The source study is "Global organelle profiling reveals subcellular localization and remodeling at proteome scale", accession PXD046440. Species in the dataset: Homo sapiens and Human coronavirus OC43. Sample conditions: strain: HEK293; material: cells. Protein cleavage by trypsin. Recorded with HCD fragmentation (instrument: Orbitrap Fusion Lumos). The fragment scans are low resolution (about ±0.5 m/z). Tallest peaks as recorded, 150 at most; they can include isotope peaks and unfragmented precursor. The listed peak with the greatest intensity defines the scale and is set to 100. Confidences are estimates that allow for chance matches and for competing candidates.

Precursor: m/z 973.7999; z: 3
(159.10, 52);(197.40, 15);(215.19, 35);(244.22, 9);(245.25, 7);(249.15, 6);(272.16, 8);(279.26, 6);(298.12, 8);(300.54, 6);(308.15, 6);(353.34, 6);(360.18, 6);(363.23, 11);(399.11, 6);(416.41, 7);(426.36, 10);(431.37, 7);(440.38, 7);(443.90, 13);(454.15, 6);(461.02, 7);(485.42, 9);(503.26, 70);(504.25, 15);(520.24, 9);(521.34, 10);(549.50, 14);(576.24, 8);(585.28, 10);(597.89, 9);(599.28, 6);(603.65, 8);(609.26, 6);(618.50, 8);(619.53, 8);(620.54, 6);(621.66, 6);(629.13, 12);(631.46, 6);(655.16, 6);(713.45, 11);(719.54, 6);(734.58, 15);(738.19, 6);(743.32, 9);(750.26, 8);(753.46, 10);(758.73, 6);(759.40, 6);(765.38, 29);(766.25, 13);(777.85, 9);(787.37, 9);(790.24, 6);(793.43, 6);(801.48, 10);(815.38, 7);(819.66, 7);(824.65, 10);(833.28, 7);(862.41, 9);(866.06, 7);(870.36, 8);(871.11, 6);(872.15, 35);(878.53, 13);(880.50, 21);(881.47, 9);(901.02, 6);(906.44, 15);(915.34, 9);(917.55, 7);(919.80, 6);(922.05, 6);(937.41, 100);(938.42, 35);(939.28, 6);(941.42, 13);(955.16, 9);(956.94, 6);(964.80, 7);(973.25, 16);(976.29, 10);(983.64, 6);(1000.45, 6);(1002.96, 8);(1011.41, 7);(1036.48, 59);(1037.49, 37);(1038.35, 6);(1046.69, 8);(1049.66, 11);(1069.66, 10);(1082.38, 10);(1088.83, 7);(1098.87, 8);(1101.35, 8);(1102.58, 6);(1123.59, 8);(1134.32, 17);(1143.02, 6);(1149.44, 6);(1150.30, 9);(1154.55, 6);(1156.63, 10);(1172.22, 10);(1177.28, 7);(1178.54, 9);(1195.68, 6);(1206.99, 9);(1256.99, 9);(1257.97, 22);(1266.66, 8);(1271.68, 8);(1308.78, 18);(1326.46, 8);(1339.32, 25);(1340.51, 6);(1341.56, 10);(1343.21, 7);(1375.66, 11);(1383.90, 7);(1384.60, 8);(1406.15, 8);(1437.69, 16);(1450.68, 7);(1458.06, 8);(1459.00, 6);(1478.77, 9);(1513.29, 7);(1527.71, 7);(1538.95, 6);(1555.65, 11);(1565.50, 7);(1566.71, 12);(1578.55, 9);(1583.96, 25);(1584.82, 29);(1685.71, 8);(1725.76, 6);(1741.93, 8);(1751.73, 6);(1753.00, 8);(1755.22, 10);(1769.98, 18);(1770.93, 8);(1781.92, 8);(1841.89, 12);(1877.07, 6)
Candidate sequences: unassigned
Measured neutral mass: 2918.378 Da